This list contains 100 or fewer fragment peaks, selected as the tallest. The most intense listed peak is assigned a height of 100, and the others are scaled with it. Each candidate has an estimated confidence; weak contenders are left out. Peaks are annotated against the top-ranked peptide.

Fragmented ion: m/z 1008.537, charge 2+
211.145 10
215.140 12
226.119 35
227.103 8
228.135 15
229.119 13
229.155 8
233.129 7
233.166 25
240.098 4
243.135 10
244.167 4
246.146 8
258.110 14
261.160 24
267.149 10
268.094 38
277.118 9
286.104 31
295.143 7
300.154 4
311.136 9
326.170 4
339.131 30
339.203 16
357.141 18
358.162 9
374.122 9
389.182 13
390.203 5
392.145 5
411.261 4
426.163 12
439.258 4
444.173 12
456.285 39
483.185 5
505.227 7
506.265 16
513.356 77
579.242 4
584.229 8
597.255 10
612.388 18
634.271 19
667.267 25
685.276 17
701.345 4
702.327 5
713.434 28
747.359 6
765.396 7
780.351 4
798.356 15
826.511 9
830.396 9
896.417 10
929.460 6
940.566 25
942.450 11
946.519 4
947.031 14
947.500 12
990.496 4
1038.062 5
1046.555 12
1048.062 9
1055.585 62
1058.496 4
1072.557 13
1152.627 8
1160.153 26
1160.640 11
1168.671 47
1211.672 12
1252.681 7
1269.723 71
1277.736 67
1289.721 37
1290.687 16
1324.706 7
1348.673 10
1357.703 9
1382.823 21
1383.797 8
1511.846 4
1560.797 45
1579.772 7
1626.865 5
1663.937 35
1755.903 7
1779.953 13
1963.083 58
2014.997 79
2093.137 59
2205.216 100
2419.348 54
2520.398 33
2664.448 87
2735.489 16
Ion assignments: y11 (1269.72) | y9 (1055.59) | y10 (1168.67) | b13 (1560.80) | y4 (456.29) | y6 (713.43) | y8 (940.57) | a2 (233.17) | b2 (261.16) | y12 (1382.82) | b5 (634.27) | y5 (612.39) | internal PQL (339.20) | y7 (826.51) | b7-H2O (830.40) | internal EDE (374.12) | internal DEL (358.16) | y11-NH3 (1252.68) | y15 (1755.90) | b4 (505.23) | b6 (747.36) | b3 (390.20) | y14 (1626.87) | internal FED (392.15) | y4-NH3 (439.26) | b9-H2O (1058.50) | y13 (1511.85)
Best match: LFEDELTLDNLTRPQLV (0.70); alternatively LFEDELTLDNLTRPLQV (0.30)
Neutral mass: 2015.059 Da

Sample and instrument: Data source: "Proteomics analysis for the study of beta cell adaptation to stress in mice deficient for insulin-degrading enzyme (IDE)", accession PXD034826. Derived from Mus musculus. Islets (~100 per mouse) lysed in RIPA, ethanol-precipitated, reduced/alkylated (TCEP/CAA), trypsin digested; nanoLC on 50 cm C18 column, 180 min gradient, Q Exactive Plus, top-10 data-dependent HCD, triplicate injections. Sample conditions: strain: NOD; material: pancreatic islets. Proteolytic enzyme: trypsin. Processing: isotope clusters collapsed and converted to charge 1; other peaks left as measured.